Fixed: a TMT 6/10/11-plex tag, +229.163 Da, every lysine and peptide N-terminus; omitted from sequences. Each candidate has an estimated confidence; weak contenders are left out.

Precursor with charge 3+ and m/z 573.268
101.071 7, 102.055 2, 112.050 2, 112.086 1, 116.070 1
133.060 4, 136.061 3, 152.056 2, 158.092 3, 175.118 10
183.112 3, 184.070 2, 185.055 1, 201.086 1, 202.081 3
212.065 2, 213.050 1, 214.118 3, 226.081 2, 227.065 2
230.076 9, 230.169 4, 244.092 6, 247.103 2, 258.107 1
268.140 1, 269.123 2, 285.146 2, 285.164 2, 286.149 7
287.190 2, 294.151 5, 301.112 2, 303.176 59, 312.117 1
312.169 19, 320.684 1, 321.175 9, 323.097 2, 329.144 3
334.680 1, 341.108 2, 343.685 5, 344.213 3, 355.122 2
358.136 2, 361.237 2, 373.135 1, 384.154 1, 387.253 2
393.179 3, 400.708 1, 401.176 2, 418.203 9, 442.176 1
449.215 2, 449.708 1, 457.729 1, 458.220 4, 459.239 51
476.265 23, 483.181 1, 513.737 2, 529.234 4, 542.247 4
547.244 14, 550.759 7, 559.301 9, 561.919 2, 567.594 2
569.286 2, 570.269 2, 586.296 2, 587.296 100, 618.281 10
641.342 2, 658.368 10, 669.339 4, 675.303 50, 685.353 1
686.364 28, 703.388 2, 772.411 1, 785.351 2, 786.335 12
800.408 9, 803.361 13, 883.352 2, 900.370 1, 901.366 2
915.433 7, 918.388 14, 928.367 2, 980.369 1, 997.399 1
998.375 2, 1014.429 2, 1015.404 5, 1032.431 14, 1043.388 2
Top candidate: GGDQVNDQGAEDQR (confidence 0.90)
Elemental formula: C64[13C]4H109N22[15N]O29
Calculated mass: 1716.7866 Da
Intensity explained: 77%
Annotation:
ion	m/z
Imm-Q	101.07
Imm-E	102.06
Imm-R-NH3	112.09
y1-NH3	158.09
y1	175.12
internal AE	201.09
internal ND-CO	202.08
internal VN	214.12
internal ND	230.08
cleaved tag	230.17
internal DQ	244.09
internal GAE	258.11
y2-H2O	285.16
y2-NH3	286.15
b1	287.19
internal GDQ	301.11
y2	303.18
internal VND	329.14
b2	344.21
internal EDQ-H2O	355.12
internal NDQ	358.14
internal EDQ	373.14
y7-H2O(2+)	393.18
y3-NH3	401.18
y3	418.20
b3	459.24
y4-H2O	529.23
y4	547.24
a4	559.30
p-NH3(3+)	567.59
b4-H2O	569.29
b4-NH3	570.27
b4	587.30
y5	618.28
a5	658.37
b5-NH3	669.34
y6	675.30
b5	686.36
a6	772.41
y7-H2O	785.35
y7-NH3	786.34
b6	800.41
y7	803.36
y8-H2O	900.37
y8-NH3	901.37
b7	915.43
y8	918.39
y9-NH3	1015.40
y9	1032.43

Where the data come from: Protein digestion was performed with trypsin. Fragmentation type: HCD.